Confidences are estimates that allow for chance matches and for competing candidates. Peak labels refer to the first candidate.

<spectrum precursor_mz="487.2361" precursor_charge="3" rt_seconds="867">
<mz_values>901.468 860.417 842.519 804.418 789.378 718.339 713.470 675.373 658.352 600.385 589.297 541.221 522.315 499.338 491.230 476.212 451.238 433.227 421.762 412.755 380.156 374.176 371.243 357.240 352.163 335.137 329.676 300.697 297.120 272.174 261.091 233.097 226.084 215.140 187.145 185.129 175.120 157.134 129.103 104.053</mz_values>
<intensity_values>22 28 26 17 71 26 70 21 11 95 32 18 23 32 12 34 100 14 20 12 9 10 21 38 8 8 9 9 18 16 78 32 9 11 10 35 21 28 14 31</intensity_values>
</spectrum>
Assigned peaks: 175.120 -> y1 +R, 522.315 -> y4 +PHI, 675.373 -> y5 +H[+15.9949], 804.418 -> y6 +E, 901.468 -> y7 +P, 451.238 -> y7^2+, 658.352 -> y5-NH3, 329.676 -> y5-NH3^2+, 226.084 -> b2-NH3, 297.120 -> b3-NH3, 541.221 -> b5-H2O, 380.156 -> int(PEH[+15.9949]), 104.053 -> imm M
Candidate: QNAMNPEH[+15.9949]PHIR (0.40)
Observed mass: 1458.686 Da

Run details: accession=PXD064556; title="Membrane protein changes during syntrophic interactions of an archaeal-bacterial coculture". Organisms in this study: Nitratidesulfovibrio vulgaris str. Hildenborough and Methanococcus maripaludis S2. Conditions of this sample: material: whole cells; medium: CCMA medium, anaerobic, 37 °C; time: stationary phase. The protease used was trypsin. Instrument = Orbitrap Exploris 480; fragmentation = HCD.